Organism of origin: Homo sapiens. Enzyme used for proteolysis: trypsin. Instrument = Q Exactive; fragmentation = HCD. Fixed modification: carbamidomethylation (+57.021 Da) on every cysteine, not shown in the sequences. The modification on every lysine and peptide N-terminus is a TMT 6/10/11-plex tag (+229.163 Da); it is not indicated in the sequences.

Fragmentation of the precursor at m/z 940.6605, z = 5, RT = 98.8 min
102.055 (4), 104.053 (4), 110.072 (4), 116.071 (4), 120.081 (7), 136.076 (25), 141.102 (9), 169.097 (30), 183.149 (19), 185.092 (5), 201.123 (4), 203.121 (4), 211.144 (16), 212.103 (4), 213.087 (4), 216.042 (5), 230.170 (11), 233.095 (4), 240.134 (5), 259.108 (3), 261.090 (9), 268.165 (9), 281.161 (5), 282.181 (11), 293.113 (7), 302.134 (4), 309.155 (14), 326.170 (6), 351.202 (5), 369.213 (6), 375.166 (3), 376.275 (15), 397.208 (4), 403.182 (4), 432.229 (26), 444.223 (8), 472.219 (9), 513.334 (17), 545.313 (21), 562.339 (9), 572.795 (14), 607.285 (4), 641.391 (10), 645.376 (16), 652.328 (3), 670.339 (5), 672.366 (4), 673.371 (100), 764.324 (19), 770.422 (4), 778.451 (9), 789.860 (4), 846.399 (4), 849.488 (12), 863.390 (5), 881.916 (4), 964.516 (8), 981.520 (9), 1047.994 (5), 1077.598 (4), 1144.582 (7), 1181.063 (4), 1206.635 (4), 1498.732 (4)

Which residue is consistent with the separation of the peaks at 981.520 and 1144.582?
Spacing 163.062 -> tyrosine (Y), residue mass 163.063.

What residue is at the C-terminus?
Lysine (K)

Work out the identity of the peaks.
[(376.275, "y(1) +K"), (513.334, "y(2) +H"), (641.391, "y(3) +Q"), (778.451, "y(4) +H"), (849.488, "y(5) +A"), (964.516, "y(6) +D"), (1077.598, "y(7) +I"), (1206.635, "y(8) +E"), (789.860, "y(10)++ +Y(ph)E"), (846.399, "y(11)++ +I"), (881.916, "y(12)++ +A"), (1181.063, "y(18)++"), (432.229, "b(2) +SD"), (545.313, "b(3) +L"), (673.371, "b(4) +Q"), (770.422, "b(5) +P"), (981.520, "b(7) +PN"), (1144.582, "b(8) +Y"), (645.376, "a(4)"), (141.102, "int. AP-CO"), (169.097, "int. AP"), (183.149, "int. PL-CO"), (185.092, "int. DP-CO"), (201.123, "int. VT"), (211.144, "int. PL"), (212.103, "int. PN"), (213.087, "int. DP"), (233.095, "int. ME-CO"), (240.134, "int. APA"), (261.090, "int. ME"), (268.165, "int. PAV"), (282.181, "int. PLA"), (293.113, "int. YE"), (302.134, "int. TEA"), (309.155, "int. PPN"), (326.170, "int. DPL"), (369.213, "int. PAVT"), (375.166, "int. PNY"), (397.208, "int. DPLA"), (403.182, "int. HQH"), (472.219, "int. PPNY"), (764.324, "int. PPNYYE"), (102.055, "immonium E"), (104.053, "immonium M"), (110.072, "immonium H"), (120.081, "immonium F"), (136.076, "immonium Y"), (216.042, "immonium Y(ph)"), (230.170, "cleaved tag")]

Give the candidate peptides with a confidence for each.
SDLQPPNYYEVMEFDPLAPAVTTEAIY(ph)EEIDAHQHK (fairly high, 95%)

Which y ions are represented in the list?
y1, y2, y3, y4, y5, y6, y7, y8, y10, y11, y12 and y18.

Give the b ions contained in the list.
b2, b3, b4, b5, b7 and b8.

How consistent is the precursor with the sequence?
+8.0 ppm, based on a calculated m/z of 940.6529.

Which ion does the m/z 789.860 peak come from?
The ion y(10)++ accounts for m/z 789.860: the last 10 residues (YEEIDAHQHK), charge 2+.